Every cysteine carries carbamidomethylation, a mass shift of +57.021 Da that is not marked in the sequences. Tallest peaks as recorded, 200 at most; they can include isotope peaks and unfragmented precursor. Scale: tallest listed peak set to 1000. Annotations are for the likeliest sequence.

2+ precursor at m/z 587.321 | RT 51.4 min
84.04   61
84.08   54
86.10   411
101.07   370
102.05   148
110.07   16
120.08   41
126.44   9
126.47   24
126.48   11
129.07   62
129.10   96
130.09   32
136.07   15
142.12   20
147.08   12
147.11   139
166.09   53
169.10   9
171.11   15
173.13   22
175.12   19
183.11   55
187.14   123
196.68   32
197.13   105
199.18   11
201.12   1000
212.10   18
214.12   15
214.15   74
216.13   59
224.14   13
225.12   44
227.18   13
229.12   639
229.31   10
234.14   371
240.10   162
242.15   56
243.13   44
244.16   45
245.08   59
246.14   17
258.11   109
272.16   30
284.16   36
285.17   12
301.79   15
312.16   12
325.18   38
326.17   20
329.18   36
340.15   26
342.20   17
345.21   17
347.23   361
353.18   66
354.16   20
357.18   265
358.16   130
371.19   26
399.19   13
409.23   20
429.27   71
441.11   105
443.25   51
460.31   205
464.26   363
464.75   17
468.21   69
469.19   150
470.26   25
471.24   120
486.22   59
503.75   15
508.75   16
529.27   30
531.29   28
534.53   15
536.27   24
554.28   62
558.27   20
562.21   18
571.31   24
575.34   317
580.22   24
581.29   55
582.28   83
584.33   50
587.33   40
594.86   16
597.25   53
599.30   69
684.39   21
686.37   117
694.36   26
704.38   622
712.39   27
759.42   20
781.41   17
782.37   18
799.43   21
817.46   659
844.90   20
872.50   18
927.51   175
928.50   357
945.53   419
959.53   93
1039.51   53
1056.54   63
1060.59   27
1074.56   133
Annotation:
- 84.08: imm K-NH3
- 86.10: imm L/I
- 101.07: imm Q
- 102.05: imm E
- 129.10: y1-H2O+
- 130.09: y1-NH3+
- 147.11: y1+
- 199.18: int IL-CO
- 201.12: a2+
- 214.15: int QL-CO
- 216.13: y2-H2O+
- 225.12: int LE-H2O
- 227.18: int IL
- 229.12: b2+
- 234.14: y2+
- 240.10: int EQ-H2O
- 242.15: int QL
- 243.13: int LE
- 245.08: int ED
- 258.11: int EQ
- 329.18: a3+
- 340.15: b3-NH3+
- 342.20: int DIL
- 347.23: y3+
- 353.18: int EQL-H2O
- 357.18: b3+
- 358.16: int LED
- 371.19: int EQL
- 409.23: y7++
- 460.31: y4+
- 464.26: y8-H2O++
- 464.75: y8-NH3++
- 470.26: b4+
- 471.24: int LEDI
- 486.22: int QLED
- 571.31: a5+
- 575.34: y5+
- 581.29: b5-H2O+
- 582.28: b5-NH3+
- 599.30: b5+
- 686.37: y6-H2O+
- 704.38: y6+
- 817.46: y7+
- 927.51: y8-H2O+
- 928.50: y8-NH3+
- 945.53: y8+
- 1074.56: y9+
Top hit: VEQLEDILSK, near certain
Modified residues: none | Elemental formula: C51H88N12O19 | Share of listed intensity explained: 79% | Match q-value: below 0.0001 | From protein: Glucosidase 2 subunit beta (SMACR_03320, A0A8S9A274) | Position in protein: 269-278 | Protein's organism: Sordaria macrospora | Order not shown by the fragments: none

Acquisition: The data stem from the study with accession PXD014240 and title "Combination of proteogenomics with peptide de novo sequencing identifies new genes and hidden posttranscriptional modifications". Sample: Sordaria macrospora. The sample: strain: R19027 (wild type); genotype: wild type; genome: PRJNA391581; material: mycelium; time: 7 days; medium: BMM liquid medium; method: trypsin digestion, pH 8. Digestion of the proteins employed trypsin.